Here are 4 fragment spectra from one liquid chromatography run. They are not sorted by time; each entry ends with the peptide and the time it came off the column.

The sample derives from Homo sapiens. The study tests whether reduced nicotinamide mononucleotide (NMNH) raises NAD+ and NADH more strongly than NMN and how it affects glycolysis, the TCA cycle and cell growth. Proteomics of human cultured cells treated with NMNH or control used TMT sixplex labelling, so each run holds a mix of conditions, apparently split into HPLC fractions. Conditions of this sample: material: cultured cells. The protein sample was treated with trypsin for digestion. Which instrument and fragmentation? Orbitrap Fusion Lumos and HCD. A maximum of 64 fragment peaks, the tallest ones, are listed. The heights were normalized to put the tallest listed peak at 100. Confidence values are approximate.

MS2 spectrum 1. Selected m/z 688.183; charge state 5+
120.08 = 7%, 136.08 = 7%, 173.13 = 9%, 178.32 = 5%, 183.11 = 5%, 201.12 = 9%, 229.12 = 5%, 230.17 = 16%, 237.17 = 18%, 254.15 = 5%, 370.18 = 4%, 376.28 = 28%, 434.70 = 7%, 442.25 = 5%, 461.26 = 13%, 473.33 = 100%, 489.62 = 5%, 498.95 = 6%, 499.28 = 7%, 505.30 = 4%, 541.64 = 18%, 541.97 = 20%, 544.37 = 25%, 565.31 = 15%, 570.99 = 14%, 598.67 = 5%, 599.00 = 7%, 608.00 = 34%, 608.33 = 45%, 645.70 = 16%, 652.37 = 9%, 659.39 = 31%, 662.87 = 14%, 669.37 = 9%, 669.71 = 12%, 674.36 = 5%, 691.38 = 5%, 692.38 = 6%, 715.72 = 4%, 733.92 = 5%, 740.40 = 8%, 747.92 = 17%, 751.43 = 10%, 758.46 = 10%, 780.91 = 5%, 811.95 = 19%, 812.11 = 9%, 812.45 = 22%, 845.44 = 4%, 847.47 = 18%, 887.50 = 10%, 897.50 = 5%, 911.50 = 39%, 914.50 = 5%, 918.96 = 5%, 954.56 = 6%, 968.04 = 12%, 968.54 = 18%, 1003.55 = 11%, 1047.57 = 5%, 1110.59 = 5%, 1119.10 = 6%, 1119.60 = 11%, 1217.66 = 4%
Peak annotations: 376.28: y1 +K[TMT6plex]; 473.33: y2 +P; 237.17: y2++; 544.37: y3 +A; 659.39: y4 +D; 758.46: y5 +V; 887.50: y6 +E; 370.18: b4++; 434.70: b5++ +E; 662.87: b7++ +VK[TMT6plex]; 442.25: b7+++; 691.38: b8++ +G; 461.26: b8+++; 747.92: b9++ +L; 498.95: b9+++; 811.95: b10++ +Q; 541.64: b10+++; 847.47: b11++ +A; 565.31: b11+++; 911.50: b12++ +Q; 608.00: b12+++; 968.04: b13++ +I; 645.70: b13+++; 1003.55: b14++ +A; 669.37: b14+++; 1119.10: b17++ +SSG; 1110.59: b17-NH3++; 1217.66: b19-NH3++; 173.13: TV-CO internal; 183.11: TV-H2O internal; 201.12: TV internal; 229.12: EV internal; 230.17: tag ion; 499.28: b9+++ iso1; 541.97: b10+++ iso1; 608.33: b12+++ iso1; 669.71: b14+++ iso1; 812.45: b10++ iso1; 968.54: b13++ iso1; 1119.60: b17++ iso1
Matches:
1) [TMT6plex]-NHEEEVK[TMT6plex]GLQAQIASSGLTVEVDAPK[TMT6plex]	0.99
Elution time: 65.5 minutes

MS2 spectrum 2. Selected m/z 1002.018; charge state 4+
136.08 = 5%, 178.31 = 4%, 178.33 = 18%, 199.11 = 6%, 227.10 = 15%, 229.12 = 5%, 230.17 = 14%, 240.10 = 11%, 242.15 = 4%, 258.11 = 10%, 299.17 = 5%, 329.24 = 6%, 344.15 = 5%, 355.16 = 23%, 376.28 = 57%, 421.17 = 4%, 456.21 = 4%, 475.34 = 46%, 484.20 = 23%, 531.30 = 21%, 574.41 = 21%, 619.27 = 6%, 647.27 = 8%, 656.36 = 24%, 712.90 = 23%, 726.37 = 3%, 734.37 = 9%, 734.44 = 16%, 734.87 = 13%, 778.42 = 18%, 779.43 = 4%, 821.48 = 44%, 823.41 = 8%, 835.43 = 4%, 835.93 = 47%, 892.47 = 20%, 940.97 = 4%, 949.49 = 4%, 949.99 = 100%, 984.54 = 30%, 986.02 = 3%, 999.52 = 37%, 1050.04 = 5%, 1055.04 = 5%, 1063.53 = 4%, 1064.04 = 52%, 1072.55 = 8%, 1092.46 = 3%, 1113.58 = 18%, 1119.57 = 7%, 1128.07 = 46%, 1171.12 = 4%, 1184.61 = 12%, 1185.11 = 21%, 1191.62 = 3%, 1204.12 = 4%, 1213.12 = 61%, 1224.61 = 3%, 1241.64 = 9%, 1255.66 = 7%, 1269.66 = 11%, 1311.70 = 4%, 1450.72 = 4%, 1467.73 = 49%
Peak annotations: 376.28: y1 +K[TMT6plex]; 475.34: y2 +V; 574.41: y3 +V; 734.44: y4 +C[Carbamidomethyl]; 821.48: y5 +S; 984.54: y6 +Y; 1113.58: y7 +E; 1241.64: y8 +Q; 1467.73: y10 +PE; 734.37: y10++; 329.24: b1 +[TMT6plex]-V; 531.30: b3 +SD; 823.41: b5 +YE; 1311.70: b7 +MK[TMT6plex]; 656.36: b7++; 712.90: b8++ +L; 778.42: b9++ +M; 835.93: b10++ +D; 892.47: b11++ +L; 949.99: b12++ +D; 999.52: b13++ +V; 1064.04: b14++ +E; 1128.07: b15++ +Q; 1184.61: b16++ +L; 1213.12: b17++ +G; 1269.66: b18++ +I; 1224.61: y8-NH3; 940.97: b12-H2O++; 1055.04: b14-H2O++; 1119.57: b15-NH3++; 1204.12: b17-H2O++; 199.11: PE-CO internal; 227.10: PE internal; 229.12: DL internal; 240.10: EQ-H2O internal; 242.15: QL internal; 258.11: EQ internal; 299.17: QLG internal; 344.15: DLD internal; 355.16: PEQ internal; 421.17: QEY internal; 484.20: PEQE internal; 647.27: PEQEY internal; 136.08: immonium Y; 230.17: tag ion; 734.87: y10++ iso1; 1185.11: b16++ iso1
Matches:
1) [TMT6plex]-VSDYEMK[TMT6plex]LMDLDVEQLGIPEQEYSC[Carbamidomethyl]VVK[TMT6plex]	0.99
Elution time: 102.4 minutes

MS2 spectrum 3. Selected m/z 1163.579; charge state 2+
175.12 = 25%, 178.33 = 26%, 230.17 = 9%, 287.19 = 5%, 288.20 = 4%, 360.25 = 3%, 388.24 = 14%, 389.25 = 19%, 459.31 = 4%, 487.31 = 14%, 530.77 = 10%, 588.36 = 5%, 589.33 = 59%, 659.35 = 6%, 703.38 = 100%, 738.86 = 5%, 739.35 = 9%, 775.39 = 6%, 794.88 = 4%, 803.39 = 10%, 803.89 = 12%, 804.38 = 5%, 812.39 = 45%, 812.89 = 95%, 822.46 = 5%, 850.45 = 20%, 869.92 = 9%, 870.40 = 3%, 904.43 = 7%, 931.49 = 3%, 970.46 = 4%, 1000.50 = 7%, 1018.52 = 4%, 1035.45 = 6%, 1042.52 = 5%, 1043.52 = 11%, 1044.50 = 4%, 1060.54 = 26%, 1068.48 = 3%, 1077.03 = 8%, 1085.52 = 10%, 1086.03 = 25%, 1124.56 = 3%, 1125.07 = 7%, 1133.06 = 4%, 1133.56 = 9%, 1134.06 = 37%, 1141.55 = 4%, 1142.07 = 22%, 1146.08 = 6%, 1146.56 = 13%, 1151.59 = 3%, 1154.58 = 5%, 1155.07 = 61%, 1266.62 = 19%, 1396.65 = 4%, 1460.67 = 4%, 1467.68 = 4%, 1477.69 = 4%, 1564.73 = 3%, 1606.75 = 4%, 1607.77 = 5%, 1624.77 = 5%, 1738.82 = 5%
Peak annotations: 175.12: y1 +R; 288.20: y2 +L; 389.25: y3 +T; 589.33: y5 +AE; 775.39: y7 +AD; 931.49: y8 +R; 1060.54: y9 +E; 530.77: y9++; 738.86: y13++; 812.39: y14++ +F; 287.19: b1 +[TMT6plex]-G; 388.24: b2 +T; 487.31: b3 +V; 588.36: b4 +T; 703.38: b5 +D; 850.45: b6 +F; 1151.59: b9 +PGF; 1266.62: b10 +D; 1042.52: y9-H2O; 1043.52: y9-NH3; 1606.75: y14-NH3; 803.39: b13-NH3++; 360.25: a2; 459.31: a3; 822.46: a6; 1154.58: p-H2O++; 1155.07: p-NH3++; 230.17: tag ion; 803.89: b13-NH3++ iso1
Matches:
1) [TMT6plex]-GTVTDFPGFDERADAETLR	0.99
Elution time: 61.8 minutes

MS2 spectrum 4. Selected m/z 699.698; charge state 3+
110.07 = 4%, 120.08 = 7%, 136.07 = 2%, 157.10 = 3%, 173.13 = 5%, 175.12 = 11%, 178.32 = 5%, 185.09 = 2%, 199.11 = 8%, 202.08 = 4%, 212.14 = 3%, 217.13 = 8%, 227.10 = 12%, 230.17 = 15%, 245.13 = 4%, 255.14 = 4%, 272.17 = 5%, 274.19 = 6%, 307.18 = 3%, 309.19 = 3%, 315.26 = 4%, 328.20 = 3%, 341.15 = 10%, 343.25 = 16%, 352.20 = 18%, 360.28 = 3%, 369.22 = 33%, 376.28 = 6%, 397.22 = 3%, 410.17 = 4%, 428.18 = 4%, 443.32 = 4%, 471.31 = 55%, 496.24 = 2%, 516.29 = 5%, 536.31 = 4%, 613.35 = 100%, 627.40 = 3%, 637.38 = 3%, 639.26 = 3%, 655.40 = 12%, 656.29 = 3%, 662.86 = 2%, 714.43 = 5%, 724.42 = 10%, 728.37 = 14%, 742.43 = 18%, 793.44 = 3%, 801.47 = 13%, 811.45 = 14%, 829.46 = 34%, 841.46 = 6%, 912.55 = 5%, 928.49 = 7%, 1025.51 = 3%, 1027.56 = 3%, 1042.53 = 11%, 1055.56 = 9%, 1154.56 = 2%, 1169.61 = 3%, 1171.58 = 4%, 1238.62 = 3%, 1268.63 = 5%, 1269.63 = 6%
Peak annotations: 175.12: y1 +R; 272.17: y2 +P; 369.22: y3 +P; 516.29: y4 +F; 613.35: y5 +P; 307.18: y5++; 728.37: y6 +D; 841.46: y7 +L; 928.49: y8 +S; 1042.53: y9 +N; 1171.58: y10 +E; 1268.63: y11 +P; 343.25: b1 +[TMT6plex]-L; 471.31: b2 +Q; 655.40: b4 +PS; 742.43: b5 +S; 829.46: b6 +S; 1055.56: b8 +PE; 1169.61: b9 +N; 255.14: y2-NH3; 352.20: y3-NH3; 1025.51: y9-NH3; 724.42: b5-H2O; 811.45: b6-H2O; 1238.62: b10-H2O; 315.26: a1; 443.32: a2; 627.40: a4; 714.43: a5; 801.47: a6; 1027.56: a8; 157.10: PS-CO internal; 185.09: PS internal; 199.11: PE-CO internal; 202.08: NS internal; 217.13: PF-CO internal; 227.10: PE internal; 245.13: PF internal; 341.15: PEN internal; 428.18: SPEN internal; 656.29: PENSLD internal; 120.08: immonium F; 230.17: tag ion; 1269.63: y11 iso1
Matches:
1) [TMT6plex]-LQPSSSPENSLDPFPPR	0.99
Elution time: 65.1 minutes